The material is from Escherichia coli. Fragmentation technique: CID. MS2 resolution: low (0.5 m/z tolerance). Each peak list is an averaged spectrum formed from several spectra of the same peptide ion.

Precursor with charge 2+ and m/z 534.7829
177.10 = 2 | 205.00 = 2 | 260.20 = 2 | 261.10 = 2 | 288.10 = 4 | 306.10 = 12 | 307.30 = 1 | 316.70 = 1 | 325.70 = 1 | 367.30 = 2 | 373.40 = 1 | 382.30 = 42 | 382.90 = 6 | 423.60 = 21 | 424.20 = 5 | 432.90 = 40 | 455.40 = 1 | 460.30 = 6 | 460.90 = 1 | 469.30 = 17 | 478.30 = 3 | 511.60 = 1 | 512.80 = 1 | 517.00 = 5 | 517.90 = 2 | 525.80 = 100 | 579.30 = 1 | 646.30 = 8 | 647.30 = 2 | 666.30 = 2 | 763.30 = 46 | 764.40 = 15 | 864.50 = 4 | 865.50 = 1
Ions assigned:
b(2)	205.00
b(3)-H2O	288.10
b(3)	306.10
y(7) 2+	382.30
y(8)-H2O 2+ or y(4)	423.60
y(8) 2+	432.90
b(9) 2+	469.30
parent-H2O 2+	525.80
b(6)	646.30
b(6) 13C	647.30
y(6)	666.30
y(7)	763.30
y(7) 13C	764.40
y(8)	864.50
y(8) 13C	865.50
Possible peptides: {"GFTPSRPGHL": 0.99}
Modified residues: none; Chemical formula: C48H73N15O13; Monoisotopic mass: 1067.5512 Da; Intensity explained: 87%; Bonds covered: 5 of 9; Organism: Escherichia coli; Order taken from the database: G1-F2, S5-R6, P7-H9